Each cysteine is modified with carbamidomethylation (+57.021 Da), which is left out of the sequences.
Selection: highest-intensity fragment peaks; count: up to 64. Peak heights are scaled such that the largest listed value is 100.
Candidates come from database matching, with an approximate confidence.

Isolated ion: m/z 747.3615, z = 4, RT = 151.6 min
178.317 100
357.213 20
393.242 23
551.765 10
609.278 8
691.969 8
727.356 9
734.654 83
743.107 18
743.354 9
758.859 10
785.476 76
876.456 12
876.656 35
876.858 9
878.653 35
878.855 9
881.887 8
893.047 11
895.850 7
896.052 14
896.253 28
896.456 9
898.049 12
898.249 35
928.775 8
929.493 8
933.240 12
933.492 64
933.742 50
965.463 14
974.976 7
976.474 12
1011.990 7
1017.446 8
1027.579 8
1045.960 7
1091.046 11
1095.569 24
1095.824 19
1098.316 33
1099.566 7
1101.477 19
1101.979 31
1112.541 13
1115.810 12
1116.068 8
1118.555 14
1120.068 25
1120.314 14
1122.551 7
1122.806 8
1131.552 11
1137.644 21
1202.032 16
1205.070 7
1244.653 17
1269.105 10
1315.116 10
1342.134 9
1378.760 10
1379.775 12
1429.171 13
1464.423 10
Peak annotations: 785.476 y7; 393.242 y7++; 1027.579 y10; 1011.990 z18++; 1342.134 z23++; 928.775 z24+++; 691.969 b17+++; 1101.477 b18++; 734.654 b18+++; 727.356 c5; 965.463 c7; 551.765 c8++; 609.278 c9++; 758.859 c11++; 881.887 c13++; 1017.446 c16++; 1045.960 c17++; 1202.032 c20++; 1315.116 c22++; 1429.171 c24++; 357.213 y3-H2O; 743.107 parent-NH3++++; 743.354 parent-NH3++++ isotope; 1101.979 b18++ isotope
Interpretation: WTFQFTHHDLWDMDVGGQPSLIDIK (near certain)
Molecular formula: C138H196N34O39S
Precursor mass error: +1.6 ppm
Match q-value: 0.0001
Measured neutral mass: 2985.417 Da
Order not shown by the fragments: F3-F5, T6-H7, L10-W11, D12-M13, D14-V15, P19-S20, D23-I24

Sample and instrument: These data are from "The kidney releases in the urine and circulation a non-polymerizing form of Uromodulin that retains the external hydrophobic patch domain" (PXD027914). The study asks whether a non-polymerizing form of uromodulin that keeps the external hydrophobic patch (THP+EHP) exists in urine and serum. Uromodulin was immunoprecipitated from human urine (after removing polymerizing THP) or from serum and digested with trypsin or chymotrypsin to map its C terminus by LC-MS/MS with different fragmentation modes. Recorded for this sample: organism: Homo sapiens; method: Orbitrap Fusion Lumos, trypsin digest, EThcD. Digestion protease: trypsin. Dissociation method: EThcD.